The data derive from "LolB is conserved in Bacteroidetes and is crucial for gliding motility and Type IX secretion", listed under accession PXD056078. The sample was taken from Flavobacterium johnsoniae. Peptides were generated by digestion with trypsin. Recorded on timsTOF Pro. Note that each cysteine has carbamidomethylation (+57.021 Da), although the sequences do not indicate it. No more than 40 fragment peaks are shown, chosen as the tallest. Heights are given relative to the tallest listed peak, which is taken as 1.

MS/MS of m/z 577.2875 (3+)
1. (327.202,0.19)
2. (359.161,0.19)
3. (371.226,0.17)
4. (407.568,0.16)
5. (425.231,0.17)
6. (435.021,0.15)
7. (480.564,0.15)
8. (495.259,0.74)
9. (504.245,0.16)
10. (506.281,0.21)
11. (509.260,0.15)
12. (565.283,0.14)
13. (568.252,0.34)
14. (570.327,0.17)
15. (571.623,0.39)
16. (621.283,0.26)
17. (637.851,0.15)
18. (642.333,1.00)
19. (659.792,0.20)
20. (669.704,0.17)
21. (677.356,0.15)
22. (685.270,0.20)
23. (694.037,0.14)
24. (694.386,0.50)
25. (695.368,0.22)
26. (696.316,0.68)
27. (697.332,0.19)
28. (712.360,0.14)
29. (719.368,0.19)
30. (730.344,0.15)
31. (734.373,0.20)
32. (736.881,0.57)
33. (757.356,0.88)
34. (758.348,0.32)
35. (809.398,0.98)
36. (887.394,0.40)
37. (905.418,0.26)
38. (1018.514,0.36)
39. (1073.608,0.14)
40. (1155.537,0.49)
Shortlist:
* QETPKEIFDFFSNK, probability 0.90
PTMs: none
Elemental formula: C80H116N18O25
Calculated mass: 1728.8359 Da
Precursor error: +2.8 ppm
Explained intensity: 49%
Bonds covered: 6 of 13
Precursor neutral mass: 1728.841 Da
Stretches of unproven order: Q1-E2, P4-E6, I7-F8, F11-K14
Peak annotations: y4 (495.259) | y5 (642.333) | y6 (757.356) | y8^2 (509.260) | y12^2 (736.881) | b3 (359.161) | y7-NH3 (887.394) | y11-H2O^2 (677.356) | b6-NH3 (696.316) | b7-NH3 (809.398) | precursor-NH3^3 (571.623)